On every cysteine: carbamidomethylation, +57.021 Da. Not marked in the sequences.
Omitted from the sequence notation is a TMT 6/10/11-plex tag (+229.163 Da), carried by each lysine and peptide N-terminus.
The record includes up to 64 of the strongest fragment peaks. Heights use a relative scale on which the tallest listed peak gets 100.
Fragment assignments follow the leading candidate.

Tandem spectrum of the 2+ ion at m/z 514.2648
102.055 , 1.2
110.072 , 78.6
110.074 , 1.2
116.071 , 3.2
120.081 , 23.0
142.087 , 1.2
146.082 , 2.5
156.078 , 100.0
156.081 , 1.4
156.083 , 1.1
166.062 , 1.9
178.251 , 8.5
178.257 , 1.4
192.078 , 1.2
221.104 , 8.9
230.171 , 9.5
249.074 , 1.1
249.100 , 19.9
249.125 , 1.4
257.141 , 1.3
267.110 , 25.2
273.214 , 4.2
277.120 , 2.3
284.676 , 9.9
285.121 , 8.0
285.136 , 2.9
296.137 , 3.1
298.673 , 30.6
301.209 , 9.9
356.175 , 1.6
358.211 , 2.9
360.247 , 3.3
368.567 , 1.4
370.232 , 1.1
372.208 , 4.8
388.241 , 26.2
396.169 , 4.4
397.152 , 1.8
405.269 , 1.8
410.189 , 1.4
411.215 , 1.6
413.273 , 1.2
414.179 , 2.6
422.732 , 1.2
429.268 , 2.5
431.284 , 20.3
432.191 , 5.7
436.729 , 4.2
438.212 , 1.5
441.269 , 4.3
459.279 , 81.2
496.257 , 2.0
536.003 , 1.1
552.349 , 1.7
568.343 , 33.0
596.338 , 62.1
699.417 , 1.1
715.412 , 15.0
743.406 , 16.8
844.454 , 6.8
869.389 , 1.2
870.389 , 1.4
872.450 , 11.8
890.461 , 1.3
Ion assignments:
ion	m/z
y1	156.078
y2	285.121
y3	432.191
b1	301.209
b2	388.241
b3	459.279
b4	596.338
b4 2+	298.673
b5	743.406
b5 2+	372.208
b6	872.450
b6 2+	436.729
y2-H2O	267.110
y3-H2O	414.179
b2-H2O	370.232
b3-H2O	441.269
a1	273.214
a2	360.247
a3	431.284
a4	568.343
a5	715.412
a6	844.454
int(FE-CO)	249.125
int(HF-CO)	257.141
int(FE)	277.120
int(HF)	285.136
int(SAH)	296.137
int(AHF)	356.175
immonium E	102.055
immonium H	110.072
immonium F	120.081
tag ion	230.171
Peptide matches: {"ASAHFEH": "secure"}
Mods: only the fixed ones; Chemical formula: C43[13C]4H67N12[15N]O13; Precursor mass error: +6.3 ppm; Intensity explained: 86%; Backbone bonds with an ion: 6 of 6; Protein match: Methionine aminopeptidase (map, B8G1Y8); Position in protein: 227-233; Specificity: one end was not made by the enzyme; Residues the ladder does not order: none

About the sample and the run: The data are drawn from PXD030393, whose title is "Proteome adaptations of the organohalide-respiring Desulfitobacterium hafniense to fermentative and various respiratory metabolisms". The origin of the sample is Desulfitobacterium hafniense DCB-2. Experimental condition: strain: DCB-2; material: cells; extract: OFF-Gel peptide fraction; fraction: 08. Digestion was done with trypsin. MS instrument: Orbitrap Fusion Lumos | fragmentation: HCD.